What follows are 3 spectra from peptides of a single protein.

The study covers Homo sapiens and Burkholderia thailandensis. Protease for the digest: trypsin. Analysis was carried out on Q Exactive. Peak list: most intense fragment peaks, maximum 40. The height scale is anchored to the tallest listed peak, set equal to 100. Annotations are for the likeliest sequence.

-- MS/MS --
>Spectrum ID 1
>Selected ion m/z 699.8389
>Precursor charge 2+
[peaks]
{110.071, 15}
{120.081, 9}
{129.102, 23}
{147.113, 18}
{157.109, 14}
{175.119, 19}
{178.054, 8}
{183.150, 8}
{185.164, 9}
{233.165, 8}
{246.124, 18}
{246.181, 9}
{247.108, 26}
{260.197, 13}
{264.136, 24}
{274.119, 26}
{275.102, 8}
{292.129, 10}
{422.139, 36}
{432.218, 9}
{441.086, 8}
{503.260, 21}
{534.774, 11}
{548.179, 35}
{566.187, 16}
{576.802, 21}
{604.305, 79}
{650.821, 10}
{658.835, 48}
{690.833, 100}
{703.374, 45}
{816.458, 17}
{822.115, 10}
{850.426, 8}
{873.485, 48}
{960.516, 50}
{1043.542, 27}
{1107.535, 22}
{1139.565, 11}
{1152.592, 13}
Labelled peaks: 175.12 is y(1) +R, 432.22 is y(3) +QE, 503.26 is y(4) +A, 604.31 is y(5) +T, 703.37 is y(6) +V, 816.46 is y(7) +L, 873.49 is y(8) +G, 960.52 is y(9) +S, 1107.54 is y(10) +M[Oxidation], 292.13 is b(2) +QY, 157.11 is y(1)-H2O, 1043.54 is y(10)-CH4SO, 274.12 is b(2)-H2O, 275.10 is b(2)-NH3, 422.14 is b(3)-NH3, 566.19 is b(5)-NH3, 264.14 is a(2), 690.83 is p-H2O^2
Call: QYM[Oxidation]SGLVTAQER
Reliability: firm, 99%

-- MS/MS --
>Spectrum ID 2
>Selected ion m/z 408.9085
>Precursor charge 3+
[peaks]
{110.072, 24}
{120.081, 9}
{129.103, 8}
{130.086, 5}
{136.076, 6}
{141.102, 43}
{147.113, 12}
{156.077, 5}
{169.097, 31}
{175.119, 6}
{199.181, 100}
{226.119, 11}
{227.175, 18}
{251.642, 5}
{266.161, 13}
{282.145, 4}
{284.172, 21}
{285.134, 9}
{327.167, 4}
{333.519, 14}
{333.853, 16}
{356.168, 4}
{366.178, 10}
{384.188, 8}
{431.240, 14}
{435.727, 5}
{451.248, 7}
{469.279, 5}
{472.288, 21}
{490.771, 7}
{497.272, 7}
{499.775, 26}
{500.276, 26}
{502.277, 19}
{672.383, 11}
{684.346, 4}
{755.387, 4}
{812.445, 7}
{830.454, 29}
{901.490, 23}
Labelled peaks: 147.11 is y(1) +K, 284.17 is y(2) +H, 431.24 is y(3) +F, 502.28 is y(4) +A, 251.64 is y(4)^2, 672.38 is y(6) +GL, 830.45 is y(8) +GT, 901.49 is y(9) +A, 451.25 is y(9)^2, 499.78 is y(10)^2 +P, 333.52 is y(10)^3, 227.18 is b(2) +LI, 129.10 is y(1)-H2O, 130.09 is y(1)-NH3, 266.16 is y(2)-H2O, 812.45 is y(8)-H2O, 490.77 is y(10)-H2O^2, 199.18 is a(2), 141.10 is internal PA-CO, 169.10 is internal PA, 226.12 is internal PAG, 285.13 is internal FH, 327.17 is internal PAGT, 384.19 is internal PAGTG, 497.27 is internal PAGTGL, 110.07 is imm(H), 120.08 is imm(F), 333.85 is y(10)^3 iso1, 500.28 is y(10)^2 iso1
Call: LIPAGTGLAFHK
Reliability: firm, 99%

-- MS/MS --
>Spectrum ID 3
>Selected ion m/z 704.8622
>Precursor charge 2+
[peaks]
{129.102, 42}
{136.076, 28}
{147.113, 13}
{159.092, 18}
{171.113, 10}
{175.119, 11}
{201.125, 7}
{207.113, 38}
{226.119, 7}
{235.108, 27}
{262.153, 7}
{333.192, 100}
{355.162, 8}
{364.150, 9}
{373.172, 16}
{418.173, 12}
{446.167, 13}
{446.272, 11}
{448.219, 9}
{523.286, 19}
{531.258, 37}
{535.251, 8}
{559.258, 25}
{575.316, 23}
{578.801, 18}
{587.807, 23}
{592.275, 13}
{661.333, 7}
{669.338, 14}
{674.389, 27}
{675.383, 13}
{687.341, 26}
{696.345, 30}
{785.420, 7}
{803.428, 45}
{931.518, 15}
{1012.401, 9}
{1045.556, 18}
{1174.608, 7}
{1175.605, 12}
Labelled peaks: 175.12 is y(1) +R, 262.15 is y(2) +S, 333.19 is y(3) +A, 446.27 is y(4) +L, 575.32 is y(5) +E, 674.39 is y(6) +V, 803.43 is y(7) +E, 931.52 is y(8) +K, 1045.56 is y(9) +N, 523.29 is y(9)^2, 1174.61 is y(10) +E, 587.81 is y(10)^2, 669.34 is y(11)^2 +Y, 235.11 is b(2) +AY, 364.15 is b(3) +E, 785.42 is y(7)-H2O, 578.80 is y(10)-H2O^2, 207.11 is a(2), 696.35 is p-NH3^2, 535.25 is internal YENK, 136.08 is imm(Y)
Call: AYENKEVELASR
Reliability: good, 90%

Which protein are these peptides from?
DNA-directed RNA polymerase subunit beta' (rpoC, Q2SU20, Burkholderia thailandensis).

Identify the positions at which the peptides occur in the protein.
AYENKEVELASR (536-547), QYMSGLVTAQER (672-683), LIPAGTGLAFHK (1362-1373).

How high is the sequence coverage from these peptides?
3%, that is 36 of 1412 residues.